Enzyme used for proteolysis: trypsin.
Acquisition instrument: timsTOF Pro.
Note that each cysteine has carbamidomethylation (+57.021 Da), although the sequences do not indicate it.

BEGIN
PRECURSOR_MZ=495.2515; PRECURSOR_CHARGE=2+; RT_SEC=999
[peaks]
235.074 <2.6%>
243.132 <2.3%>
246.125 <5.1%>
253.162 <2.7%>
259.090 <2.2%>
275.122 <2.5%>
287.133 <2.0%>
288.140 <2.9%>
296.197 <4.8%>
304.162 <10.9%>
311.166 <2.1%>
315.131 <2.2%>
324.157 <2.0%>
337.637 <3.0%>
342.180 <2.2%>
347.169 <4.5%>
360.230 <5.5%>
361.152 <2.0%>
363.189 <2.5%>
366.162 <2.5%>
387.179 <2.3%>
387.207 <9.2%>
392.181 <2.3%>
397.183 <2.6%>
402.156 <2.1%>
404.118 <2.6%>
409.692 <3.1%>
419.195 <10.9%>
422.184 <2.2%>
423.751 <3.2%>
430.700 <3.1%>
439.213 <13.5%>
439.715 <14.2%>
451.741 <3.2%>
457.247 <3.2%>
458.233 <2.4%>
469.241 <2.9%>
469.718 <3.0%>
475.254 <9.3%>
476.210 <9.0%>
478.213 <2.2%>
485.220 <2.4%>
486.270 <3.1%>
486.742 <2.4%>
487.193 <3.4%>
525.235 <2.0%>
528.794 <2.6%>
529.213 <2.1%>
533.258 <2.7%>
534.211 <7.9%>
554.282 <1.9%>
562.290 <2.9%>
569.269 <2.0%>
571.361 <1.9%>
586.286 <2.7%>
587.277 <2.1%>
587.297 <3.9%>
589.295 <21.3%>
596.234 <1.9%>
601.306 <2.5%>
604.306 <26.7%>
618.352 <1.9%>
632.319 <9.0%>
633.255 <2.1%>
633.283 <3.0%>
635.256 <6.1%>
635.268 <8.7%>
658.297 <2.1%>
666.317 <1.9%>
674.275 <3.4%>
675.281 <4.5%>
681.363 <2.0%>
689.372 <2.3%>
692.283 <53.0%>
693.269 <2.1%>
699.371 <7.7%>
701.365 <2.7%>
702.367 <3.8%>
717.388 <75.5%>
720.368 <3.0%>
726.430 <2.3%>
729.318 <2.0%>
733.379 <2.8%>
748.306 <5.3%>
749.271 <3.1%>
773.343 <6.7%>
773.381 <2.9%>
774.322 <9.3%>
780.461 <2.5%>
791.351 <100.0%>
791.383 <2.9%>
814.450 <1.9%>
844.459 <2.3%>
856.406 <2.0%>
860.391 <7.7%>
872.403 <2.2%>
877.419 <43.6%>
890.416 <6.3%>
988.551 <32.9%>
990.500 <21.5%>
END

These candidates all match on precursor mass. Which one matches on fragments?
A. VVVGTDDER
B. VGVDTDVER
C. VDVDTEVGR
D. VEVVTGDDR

Answer: A

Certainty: good, 90%
Fragment ions:
y2-NH3	287.133
y2	304.162
y6-H2O++	337.637
y7-H2O++	387.179
y3-NH3	402.156
y3	419.195
precursor-NH3++	486.742
y4	534.211
y5	635.268
y6-H2O	674.275
y6	692.283
y7-H2O	773.343
y7-NH3	774.322
y7	791.351
y8-H2O	872.403
y8	890.416